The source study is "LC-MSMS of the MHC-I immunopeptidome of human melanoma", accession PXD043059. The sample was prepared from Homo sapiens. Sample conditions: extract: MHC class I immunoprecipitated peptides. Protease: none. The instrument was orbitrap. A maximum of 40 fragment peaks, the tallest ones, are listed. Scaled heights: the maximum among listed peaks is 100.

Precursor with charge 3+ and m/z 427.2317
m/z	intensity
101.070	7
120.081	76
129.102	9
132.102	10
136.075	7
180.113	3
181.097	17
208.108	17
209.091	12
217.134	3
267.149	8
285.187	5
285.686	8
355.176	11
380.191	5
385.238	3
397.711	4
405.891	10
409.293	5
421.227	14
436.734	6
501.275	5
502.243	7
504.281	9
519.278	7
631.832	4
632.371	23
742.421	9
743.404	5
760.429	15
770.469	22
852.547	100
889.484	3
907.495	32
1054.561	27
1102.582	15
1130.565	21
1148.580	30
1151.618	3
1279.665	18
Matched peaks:
ion	m/z
y1 +L	132.102
y4 +RSE	504.281
y5 +K	632.371
y6 +Q	760.429
y7 +F	907.495
y8 +F	1054.561
y9 +P	1151.618
b9	1148.580
y6-H2O	742.421
y6-NH3	743.404
y7-H2O	889.484
y8-NH3++	519.278
b2-H2O	208.108
b2-NH3	209.091
b3-H2O	355.176
b4-H2O	502.243
b6-NH3++	380.191
b9-H2O	1130.565
a1	101.070
precursor-H2O+++	421.227
internal KRSE	501.275
imm. F	120.081
Call: QPFFQKRSEL
How sure: 99%
Modifications: none; Chemical formula: C59H90N16O16; Theoretical neutral mass: 1278.6721 Da; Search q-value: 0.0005; Observed mass: 1278.673 Da; Order taken from the database: R7-E9